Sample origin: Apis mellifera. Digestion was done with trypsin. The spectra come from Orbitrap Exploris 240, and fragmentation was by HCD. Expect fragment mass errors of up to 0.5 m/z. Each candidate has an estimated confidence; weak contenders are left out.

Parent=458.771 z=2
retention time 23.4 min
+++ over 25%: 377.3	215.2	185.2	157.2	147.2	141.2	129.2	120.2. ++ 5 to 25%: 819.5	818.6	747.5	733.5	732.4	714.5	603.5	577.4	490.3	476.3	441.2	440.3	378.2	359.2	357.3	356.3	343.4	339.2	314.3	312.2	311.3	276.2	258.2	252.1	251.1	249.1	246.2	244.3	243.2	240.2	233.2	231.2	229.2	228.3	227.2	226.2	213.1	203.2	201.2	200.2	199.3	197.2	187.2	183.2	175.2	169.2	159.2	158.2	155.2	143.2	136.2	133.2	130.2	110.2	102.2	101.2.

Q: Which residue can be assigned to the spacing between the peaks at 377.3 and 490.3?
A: They sit 113.0 apart, and that matches leucine or isoleucine (L/I) (residue mass 113.1).

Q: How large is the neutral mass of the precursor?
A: Subtract 1.00728 from the m/z and multiply the result by 2: 915.527 Da.

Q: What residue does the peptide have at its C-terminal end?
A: It is lysine (K).

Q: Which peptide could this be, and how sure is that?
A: ALELLTEK
Assignment confidence: firm, 99%
Other possibilities: none in contention

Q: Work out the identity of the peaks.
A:
y1-H2O: 129.2
y1: 147.2
a2: 157.2
b2: 185.2
y2-H2O: 258.2
y2: 276.2
b3: 314.3
y3-H2O: 359.2
y3: 377.3
y3 isotope: 378.2
y4: 490.3
y5: 603.5
y6-H2O: 714.5
y6: 732.4
y6 isotope: 733.5